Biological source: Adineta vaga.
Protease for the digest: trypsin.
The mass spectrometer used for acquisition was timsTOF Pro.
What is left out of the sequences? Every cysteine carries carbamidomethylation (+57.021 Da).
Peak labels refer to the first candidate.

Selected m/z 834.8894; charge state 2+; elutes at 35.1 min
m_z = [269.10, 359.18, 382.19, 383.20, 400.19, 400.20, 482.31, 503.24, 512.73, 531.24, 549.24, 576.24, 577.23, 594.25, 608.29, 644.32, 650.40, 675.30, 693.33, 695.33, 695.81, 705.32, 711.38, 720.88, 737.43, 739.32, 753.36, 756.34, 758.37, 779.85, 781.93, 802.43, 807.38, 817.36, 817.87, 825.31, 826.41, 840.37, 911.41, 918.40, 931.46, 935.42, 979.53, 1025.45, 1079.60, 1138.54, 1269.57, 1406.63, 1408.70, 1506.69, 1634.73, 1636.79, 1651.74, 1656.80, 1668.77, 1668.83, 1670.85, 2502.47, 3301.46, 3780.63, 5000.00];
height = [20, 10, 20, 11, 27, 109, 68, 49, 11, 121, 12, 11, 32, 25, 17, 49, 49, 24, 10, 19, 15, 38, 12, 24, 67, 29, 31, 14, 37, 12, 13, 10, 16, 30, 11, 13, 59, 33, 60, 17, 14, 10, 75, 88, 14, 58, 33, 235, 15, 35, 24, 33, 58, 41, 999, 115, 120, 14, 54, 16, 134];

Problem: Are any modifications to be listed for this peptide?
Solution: No.

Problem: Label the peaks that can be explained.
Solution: b3-18 382.19; b3 400.20; a4 503.24; b4 531.24; y5 608.29; b5 644.32; y6 739.32; y13^2 753.36; b6 758.37; y7 840.37; y8 911.41; y9 1025.45; y10 1138.54; y11 1269.57; y12 1406.63; p 1668.77

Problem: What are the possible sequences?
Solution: {"YVHMLNATMCATTR": 0.99}

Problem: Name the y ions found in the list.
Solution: y5, y6, y7, y8, y9, y10, y11, y12 and y13.

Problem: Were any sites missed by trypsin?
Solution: No site was missed.

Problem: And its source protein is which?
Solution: serine--tRNA ligase (EDS130_LOCUS10257, A0A814GAL6, Adineta ricciae), residues 421 to 434 (not unique: other genes encoding it, 17).